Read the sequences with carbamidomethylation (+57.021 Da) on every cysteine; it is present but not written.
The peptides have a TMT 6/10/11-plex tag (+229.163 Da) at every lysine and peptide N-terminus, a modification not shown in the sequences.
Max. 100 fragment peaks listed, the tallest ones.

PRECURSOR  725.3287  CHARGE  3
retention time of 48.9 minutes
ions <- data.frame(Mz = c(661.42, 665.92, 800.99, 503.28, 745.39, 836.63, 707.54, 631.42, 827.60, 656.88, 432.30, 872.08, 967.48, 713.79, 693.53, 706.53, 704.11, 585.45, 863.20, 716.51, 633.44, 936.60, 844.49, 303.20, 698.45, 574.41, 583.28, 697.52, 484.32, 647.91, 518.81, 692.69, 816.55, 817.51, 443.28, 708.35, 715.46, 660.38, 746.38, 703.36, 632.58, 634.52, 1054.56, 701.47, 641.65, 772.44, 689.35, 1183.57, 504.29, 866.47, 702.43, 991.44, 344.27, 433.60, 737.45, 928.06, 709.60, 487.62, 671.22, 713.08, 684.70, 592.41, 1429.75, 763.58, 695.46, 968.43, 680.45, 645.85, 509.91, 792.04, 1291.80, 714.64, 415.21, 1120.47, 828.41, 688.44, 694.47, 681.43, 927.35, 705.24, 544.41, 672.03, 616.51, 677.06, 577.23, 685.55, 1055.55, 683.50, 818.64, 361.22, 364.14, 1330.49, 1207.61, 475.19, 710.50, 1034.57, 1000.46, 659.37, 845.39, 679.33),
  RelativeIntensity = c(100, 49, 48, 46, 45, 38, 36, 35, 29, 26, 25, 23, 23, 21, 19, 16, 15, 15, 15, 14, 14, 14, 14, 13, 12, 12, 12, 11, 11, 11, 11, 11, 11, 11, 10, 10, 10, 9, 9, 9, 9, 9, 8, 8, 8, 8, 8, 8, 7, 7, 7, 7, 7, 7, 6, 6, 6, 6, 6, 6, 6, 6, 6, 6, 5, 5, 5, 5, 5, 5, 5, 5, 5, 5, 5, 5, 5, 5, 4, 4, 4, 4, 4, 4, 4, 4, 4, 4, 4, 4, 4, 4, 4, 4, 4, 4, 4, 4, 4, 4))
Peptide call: MAGTM(+15.99)ETSEM(+15.99)VNGAAEQR (possible, 55%) / M(+15.99)AGTMETSEM(+15.99)VNGAAEQR (possible, 40%)
Too few site-determining ions to place the modification firmly.
Observed mass: 2172.964 Da
Peaks accounted for (first sequence):
303.20 y2
503.28 y4
574.41 y5
631.42 y6
745.39 y7
844.49 y8
1120.47 y10
1207.61 y11
361.22 b1
737.45 b5
866.47 b6
967.48 b7
484.32 b7++
1054.56 b8
1183.57 b9
592.41 b9++
665.92 b10++
1429.75 b11
715.46 b11++
772.44 b12++
800.99 b13++
836.63 b14++
936.60 b16++
1000.46 b17++
583.28 b9-H2O++
656.88 b10-H2O++
706.53 b11-H2O++
827.60 b14-H2O++
432.30 y3 or b2
872.08 y16++ or b15++
504.29 y4 isotope
632.58 y6 isotope
746.38 y7 isotope
845.39 y8 isotope
968.43 b7 isotope
1055.55 b8 isotope

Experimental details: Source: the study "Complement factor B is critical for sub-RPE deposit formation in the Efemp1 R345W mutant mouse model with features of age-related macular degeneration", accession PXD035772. Species: Mus musculus. The digest was prepared with trypsin. Peptides were fragmented with CID and the spectra were recorded on Orbitrap Fusion Lumos. Expect fragment mass errors of up to 0.5 m/z.